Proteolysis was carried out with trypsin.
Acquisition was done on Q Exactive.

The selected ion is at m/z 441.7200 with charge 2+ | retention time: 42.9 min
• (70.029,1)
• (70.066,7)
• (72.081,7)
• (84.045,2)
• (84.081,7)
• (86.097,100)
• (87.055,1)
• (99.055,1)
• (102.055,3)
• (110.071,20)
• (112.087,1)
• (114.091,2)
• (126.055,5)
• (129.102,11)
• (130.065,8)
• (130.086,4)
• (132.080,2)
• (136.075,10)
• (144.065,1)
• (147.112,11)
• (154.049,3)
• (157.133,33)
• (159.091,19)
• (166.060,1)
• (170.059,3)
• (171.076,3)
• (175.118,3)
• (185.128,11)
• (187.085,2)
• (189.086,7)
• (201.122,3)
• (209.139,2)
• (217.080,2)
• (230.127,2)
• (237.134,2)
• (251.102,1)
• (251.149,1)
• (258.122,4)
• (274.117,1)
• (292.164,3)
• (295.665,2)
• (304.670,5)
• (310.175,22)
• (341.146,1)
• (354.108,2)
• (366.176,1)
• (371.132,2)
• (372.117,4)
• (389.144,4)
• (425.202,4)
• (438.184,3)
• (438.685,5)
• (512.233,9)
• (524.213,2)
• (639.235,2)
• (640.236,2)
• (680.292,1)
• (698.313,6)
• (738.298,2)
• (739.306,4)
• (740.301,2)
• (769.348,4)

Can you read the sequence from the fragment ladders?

The neutral mass of the precursor (m/z 441.7200, 2+) is 881.425 Da.

y ladder, read from the C-terminal end, beginning with water plus a proton (19.018):
y1 147.112: +128.094 = K
y2 310.175: +163.063 = Y
y3 425.202: +115.027 = D
y4 512.233: +87.031 = S
y5 698.313: +186.080 = W
y6 769.348: +71.035 = A
MH+ - last y ion: 113.08 = L/I

Matched to LAWSDYK, 881.428 Da calc. The masses do not tell L from I, so that choice is not read from the ladders.

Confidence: confident, 99%
Interpreted peaks: y1+ at 147.112, y2+ at 310.175, y3+ at 425.202, y4+ at 512.233, y5+ at 698.313, y6+ at 769.348, b2+ at 185.128, y1-H2O+ at 129.102, y1-NH3+ at 130.086, y2-H2O+ at 292.164, y5-NH3++ at 341.146, a2+ at 157.133, int. AW-CO at 230.127, int. AW at 258.122, int. WS at 274.117, int. WSD-H2O at 371.132, int. WSD at 389.144, imm(K-NH3) at 84.081, imm(L/I) at 86.097, imm(Y) at 136.075, imm(W) at 159.091